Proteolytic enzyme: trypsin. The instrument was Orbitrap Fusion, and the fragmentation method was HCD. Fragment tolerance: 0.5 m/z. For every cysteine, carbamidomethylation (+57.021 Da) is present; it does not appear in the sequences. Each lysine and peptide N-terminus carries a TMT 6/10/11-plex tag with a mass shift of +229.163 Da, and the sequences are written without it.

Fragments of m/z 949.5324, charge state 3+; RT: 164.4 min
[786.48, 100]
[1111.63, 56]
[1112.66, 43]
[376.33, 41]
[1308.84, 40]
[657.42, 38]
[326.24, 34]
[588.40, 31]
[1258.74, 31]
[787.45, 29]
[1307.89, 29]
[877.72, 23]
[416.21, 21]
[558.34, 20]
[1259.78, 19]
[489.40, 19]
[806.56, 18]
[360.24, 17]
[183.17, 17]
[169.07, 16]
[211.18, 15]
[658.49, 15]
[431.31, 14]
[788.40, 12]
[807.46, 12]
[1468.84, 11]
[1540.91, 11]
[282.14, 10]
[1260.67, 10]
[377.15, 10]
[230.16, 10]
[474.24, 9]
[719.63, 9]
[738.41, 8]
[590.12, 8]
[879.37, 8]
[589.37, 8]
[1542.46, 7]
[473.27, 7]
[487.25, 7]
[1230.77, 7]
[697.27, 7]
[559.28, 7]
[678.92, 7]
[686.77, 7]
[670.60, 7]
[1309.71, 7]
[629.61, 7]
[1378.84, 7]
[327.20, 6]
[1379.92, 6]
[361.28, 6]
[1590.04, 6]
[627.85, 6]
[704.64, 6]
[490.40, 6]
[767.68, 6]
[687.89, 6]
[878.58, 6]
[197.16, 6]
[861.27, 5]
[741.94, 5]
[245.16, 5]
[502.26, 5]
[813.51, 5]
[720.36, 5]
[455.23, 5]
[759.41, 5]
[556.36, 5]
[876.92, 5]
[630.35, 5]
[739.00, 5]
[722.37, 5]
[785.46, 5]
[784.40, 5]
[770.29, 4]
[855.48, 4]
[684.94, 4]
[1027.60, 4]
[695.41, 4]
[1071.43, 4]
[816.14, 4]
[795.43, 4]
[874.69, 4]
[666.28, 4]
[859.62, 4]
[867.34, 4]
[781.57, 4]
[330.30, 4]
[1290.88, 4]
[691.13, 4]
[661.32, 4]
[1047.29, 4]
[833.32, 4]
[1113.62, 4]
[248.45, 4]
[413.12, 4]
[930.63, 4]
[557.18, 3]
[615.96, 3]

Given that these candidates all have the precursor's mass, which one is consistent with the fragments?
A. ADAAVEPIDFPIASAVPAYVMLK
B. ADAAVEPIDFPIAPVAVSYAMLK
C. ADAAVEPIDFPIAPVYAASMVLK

C, sequence ADAAVEPIDFPIAPVYAASMVLK.

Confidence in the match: confident, 99%
Peak labels:
376.33  y1
489.40  y2
588.40  y3
719.63  y4
360.24  y4(2+)
806.56  y5
877.72  y6
1307.89  y10
1378.84  y11
416.21  b2
487.25  b3
558.34  b4
657.42  b5
786.48  b6
1258.74  b10
1468.84  b12
930.63  y7-H2O
855.48  a7
1111.63  b9 or y8
377.15  y1 isotope
490.40  y2 isotope
559.28  b4 isotope
589.37  y3 isotope
658.49  b5 isotope
787.45  b6 isotope
807.46  y5 isotope
878.58  y6 isotope
1259.78  b10 isotope
1379.92  y11 isotope